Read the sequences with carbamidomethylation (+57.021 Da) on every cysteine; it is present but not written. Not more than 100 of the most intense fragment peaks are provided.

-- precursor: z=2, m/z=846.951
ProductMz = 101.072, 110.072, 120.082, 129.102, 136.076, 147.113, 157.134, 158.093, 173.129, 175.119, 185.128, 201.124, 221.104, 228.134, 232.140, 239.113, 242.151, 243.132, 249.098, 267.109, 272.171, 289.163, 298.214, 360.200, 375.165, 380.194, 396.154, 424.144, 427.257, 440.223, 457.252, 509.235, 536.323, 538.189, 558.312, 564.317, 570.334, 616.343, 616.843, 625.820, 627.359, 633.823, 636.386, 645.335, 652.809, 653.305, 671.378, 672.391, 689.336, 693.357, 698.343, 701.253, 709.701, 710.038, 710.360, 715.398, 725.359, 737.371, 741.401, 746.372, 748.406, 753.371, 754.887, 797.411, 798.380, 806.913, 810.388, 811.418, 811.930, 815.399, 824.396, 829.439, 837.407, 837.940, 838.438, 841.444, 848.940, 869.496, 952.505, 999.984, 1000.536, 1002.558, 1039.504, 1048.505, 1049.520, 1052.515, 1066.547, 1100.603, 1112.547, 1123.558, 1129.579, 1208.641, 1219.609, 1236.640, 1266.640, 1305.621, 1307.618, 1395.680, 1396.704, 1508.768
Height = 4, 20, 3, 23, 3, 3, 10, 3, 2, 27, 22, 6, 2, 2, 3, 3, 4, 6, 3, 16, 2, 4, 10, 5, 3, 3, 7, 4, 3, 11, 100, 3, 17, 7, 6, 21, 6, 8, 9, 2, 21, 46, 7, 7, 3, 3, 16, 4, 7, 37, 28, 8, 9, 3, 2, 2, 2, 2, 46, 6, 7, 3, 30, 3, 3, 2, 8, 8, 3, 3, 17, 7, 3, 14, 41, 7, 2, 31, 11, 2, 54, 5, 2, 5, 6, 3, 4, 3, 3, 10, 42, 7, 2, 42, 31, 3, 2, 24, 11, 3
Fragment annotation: 175.12 [y1 +R] | 289.16 [y2 +N] | 360.20 [y3 +A] | 457.25 [y4 +P] | 570.33 [y5 +I] | 627.36 [y6 +G] | 741.40 [y7 +N] | 869.50 [y8 +K] | 1000.54 [y9 +M] | 1129.58 [y10 +E] | 1266.64 [y11 +H] | 633.82 [y11^2] | 1395.68 [y12 +E] | 698.34 [y12^2] | 1508.77 [y13 +I] | 754.89 [y13^2] | 185.13 [b2 +AL] | 298.21 [b3 +I] | 427.26 [b4 +E] | 564.32 [b5 +H] | 693.36 [b6 +E] | 824.40 [b7 +M] | 1066.55 [b9 +KN] | 1123.56 [b10 +G] | 1236.64 [b11 +I] | 158.09 [y1-NH3] | 440.22 [y4-NH3] | 1112.55 [y10-NH3] | 689.34 [y12-H2O^2] | 746.37 [y13-NH3^2] | 1049.52 [b9-NH3] | 1219.61 [b11-NH3] | 157.13 [a2] | 536.32 [a5] | 1208.64 [a11] | 837.94 [prec-H2O^2] | 838.44 [prec-NH3^2] | 239.11 [internal-EH-CO] | 243.13 [internal-IE] | 249.10 [internal-EH-H2O] | 267.11 [internal-EH] | 380.19 [internal-IEH] | 396.15 [internal-EHE] | 509.24 [internal-IEHE] | 110.07 [immonium H]
Rank 1: ALIEHEMKNGIPANR [99%]
Chemical formula: C72H121N23O22S | Matched intensity: 76% | Bond coverage: 13 of 14 | Protein match: Acyl-protein thioesterase 2 (LYPLA2, O95372) | Position in protein: 101-115

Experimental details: Source species: Homo sapiens. Recorded for this sample: strain: HCC1937; material: cells; extract: HLA class I bound peptides (immunoprecipitation); method: Q Exactive. Fragmentation method: HCD.